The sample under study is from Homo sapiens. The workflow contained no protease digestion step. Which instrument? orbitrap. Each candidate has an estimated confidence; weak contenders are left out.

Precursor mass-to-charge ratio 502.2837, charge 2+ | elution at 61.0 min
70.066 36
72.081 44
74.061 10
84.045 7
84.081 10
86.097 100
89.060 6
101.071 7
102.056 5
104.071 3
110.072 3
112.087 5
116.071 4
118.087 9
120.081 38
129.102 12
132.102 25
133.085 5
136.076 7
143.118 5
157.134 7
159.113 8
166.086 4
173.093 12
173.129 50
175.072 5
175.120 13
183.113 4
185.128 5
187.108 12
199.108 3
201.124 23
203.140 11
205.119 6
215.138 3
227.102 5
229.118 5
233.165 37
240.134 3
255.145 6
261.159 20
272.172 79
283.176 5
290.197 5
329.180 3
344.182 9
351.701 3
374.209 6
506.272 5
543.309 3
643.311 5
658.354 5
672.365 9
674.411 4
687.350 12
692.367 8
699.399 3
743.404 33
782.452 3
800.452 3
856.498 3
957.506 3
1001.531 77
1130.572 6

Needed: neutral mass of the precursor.
1002.553 Da, obtained as 2 × (m/z − 1.00728).

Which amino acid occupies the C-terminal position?
Arginine, i.e. R.

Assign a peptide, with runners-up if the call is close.
1. FLASVVDPR - 98%

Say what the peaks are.
70.066 immonium P
72.081 immonium V
86.097 immonium L/I
112.087 immonium R-NH3
120.081 immonium F
157.134 internal LA-CO
159.113 internal SV-CO
175.120 y1
185.128 internal LA
187.108 internal SV
233.165 a2
255.145 y2-NH3
261.159 b2
272.172 y2
672.365 y6
743.404 y7
856.498 y8

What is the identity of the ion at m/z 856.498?
m/z 856.498 represents y8, namely the last 8 residues (LASVVDPR), charge 1+.